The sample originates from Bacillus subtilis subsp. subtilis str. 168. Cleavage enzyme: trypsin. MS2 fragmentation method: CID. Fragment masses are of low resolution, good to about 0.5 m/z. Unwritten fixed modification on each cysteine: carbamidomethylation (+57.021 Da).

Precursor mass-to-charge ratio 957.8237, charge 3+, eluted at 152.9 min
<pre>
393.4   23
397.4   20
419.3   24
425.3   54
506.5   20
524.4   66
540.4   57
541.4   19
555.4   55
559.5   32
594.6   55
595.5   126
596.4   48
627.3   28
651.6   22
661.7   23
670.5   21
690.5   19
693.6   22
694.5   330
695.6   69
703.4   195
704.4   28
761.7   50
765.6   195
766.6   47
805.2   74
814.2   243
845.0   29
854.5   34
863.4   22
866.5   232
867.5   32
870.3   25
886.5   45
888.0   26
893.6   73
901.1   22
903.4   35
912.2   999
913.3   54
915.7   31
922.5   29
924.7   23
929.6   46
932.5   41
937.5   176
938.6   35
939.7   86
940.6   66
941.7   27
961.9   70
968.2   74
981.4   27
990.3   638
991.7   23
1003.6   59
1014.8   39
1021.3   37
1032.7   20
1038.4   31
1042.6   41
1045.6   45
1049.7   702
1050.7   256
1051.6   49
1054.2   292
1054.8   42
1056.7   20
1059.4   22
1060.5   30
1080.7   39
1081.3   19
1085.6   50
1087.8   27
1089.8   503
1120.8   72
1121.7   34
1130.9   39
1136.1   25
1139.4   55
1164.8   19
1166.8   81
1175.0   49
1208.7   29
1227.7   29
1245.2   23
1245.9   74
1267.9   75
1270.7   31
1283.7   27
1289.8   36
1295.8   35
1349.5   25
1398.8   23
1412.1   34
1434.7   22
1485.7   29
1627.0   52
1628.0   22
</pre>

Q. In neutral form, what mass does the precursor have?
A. That works out to 2870.449 Da: (m/z − 1.00728) × 3.

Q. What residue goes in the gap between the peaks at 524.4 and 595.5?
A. Difference 71.1, in line with alanine (A) (residue mass 71.0).

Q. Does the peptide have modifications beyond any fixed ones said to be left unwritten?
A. Yes, the peptide is modified: cyclisation to pyroglutamate on the N-terminus.

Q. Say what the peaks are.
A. y3 425.3; b5 524.4; y4 540.4; y4 M+1 541.4; b6 595.5; b6 M+1 596.4; b7 694.5; b7 M+1 695.6; y5 703.4; y5 M+1 704.4; b8 or y13^2+ 765.6; y14^2+ 814.2; y6 866.5; y6 M+1 867.5; b9 893.6; y16^2+ 912.2; y7 937.5; y7 M+1 938.6; y18^2+ 990.3; b11 1049.7; y19^2+ 1054.2; y20^2+ 1089.8; b23^2+ 1166.8; y10 1208.7; b13 1245.9; y11 1295.8; y14 1627.0; y14 M+1 1628.0

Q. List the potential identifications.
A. [Gln->pyro-Glu]-QVISLAVAQGVPVPSFSSALAYYDSYR
Estimated probability: 99%

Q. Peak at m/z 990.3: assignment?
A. The peak at m/z 990.3 belongs to y18^2+, i.e. the last 18 residues (GVPVPSFSSALAYYDSYR), charge 2+.